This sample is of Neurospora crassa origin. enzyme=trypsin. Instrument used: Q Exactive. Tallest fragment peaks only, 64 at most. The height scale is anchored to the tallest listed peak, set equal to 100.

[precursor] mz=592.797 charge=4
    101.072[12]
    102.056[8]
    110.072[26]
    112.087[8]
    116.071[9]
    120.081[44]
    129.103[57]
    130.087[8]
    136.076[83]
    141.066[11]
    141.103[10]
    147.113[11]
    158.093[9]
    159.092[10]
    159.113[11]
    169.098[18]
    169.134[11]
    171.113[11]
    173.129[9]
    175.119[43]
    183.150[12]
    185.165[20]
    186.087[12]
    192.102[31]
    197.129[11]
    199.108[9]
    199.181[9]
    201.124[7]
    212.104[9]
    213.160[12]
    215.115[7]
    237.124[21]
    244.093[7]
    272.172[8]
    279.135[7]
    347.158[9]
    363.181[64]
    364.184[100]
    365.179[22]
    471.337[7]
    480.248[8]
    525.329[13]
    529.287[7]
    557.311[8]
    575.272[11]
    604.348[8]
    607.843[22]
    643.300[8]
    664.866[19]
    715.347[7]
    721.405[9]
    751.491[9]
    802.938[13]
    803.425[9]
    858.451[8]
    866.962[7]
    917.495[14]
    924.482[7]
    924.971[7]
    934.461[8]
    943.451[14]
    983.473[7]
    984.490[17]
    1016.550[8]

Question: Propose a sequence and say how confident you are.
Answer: YTGGAADQYLNPNHDLIPRPR
Conf.: firm

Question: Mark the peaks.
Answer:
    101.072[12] Imm-Q
    102.056[8] ?
    110.072[26] Imm-H
    112.087[8] Imm-R-NH3
    116.071[9] ?
    120.081[44] ?
    129.103[57] ?
    130.087[8] ?
    136.076[83] Imm-Y
    141.066[11] ?
    141.103[10] ?
    147.113[11] ?
    158.093[9] y1-NH3
    159.092[10] ?
    159.113[11] ?
    169.098[18] ?
    169.134[11] ?
    171.113[11] ?
    173.129[9] ?
    175.119[43] y1
    183.150[12] ?
    185.165[20] ?
    186.087[12] internal GGA
    192.102[31] ?
    197.129[11] ?
    199.108[9] ?
    199.181[9] ?
    201.124[7] ?
    212.104[9] ?
    213.160[12] ?
    215.115[7] ?
    237.124[21] a2
    244.093[7] ?
    272.172[8] y2
    279.135[7] ?
    347.158[9] ?
    363.181[64] ?
    364.184[100] ?
    365.179[22] ?
    471.337[7] ?
    480.248[8] ?
    525.329[13] y4
    529.287[7] ?
    557.311[8] ?
    575.272[11] ?
    604.348[8] ?
    607.843[22] y10 2+
    643.300[8] ?
    664.866[19] y11 2+
    715.347[7] ?
    721.405[9] y12 2+
    751.491[9] y6
    802.938[13] y13 2+
    803.425[9] ?
    858.451[8] y14-NH3 2+
    866.962[7] y14 2+
    917.495[14] ?
    924.482[7] y15 2+
    924.971[7] ?
    934.461[8] ?
    943.451[14] ?
    983.473[7] ?
    984.490[17] ?
    1016.550[8] ?

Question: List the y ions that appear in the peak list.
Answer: y1, y2, y4, y6, y10, y11, y12, y13, y14 and y15.